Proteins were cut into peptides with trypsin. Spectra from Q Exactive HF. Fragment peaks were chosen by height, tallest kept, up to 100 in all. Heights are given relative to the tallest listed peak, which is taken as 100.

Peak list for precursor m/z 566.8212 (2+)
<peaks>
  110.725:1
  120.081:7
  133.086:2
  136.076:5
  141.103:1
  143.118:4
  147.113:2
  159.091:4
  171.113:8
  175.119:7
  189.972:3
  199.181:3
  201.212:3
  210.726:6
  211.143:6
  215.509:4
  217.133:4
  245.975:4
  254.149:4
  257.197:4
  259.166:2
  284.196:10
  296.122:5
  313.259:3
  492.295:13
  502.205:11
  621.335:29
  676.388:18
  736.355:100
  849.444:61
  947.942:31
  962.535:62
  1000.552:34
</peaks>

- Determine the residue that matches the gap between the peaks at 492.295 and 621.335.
  A gap of 129.040 fits glutamate (E), residue mass 129.043.

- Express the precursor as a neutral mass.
  1131.628 Da, calculated as (m/z − 1.00728) × 2.

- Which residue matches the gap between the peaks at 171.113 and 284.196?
  Gap of 113.083 observed, consistent with residue mass 113.084 for leucine or isoleucine (L/I).

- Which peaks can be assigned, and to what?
  y1 at 175.119 | y4 at 492.295 | y5 at 621.335 | y6 at 736.355 | y7 at 849.444 | y8 at 962.535 | b2 at 171.113 | b3 at 284.196 | a2 at 143.118 | imm F at 120.081

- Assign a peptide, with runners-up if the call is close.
  1) VALLDEGFLR, 99%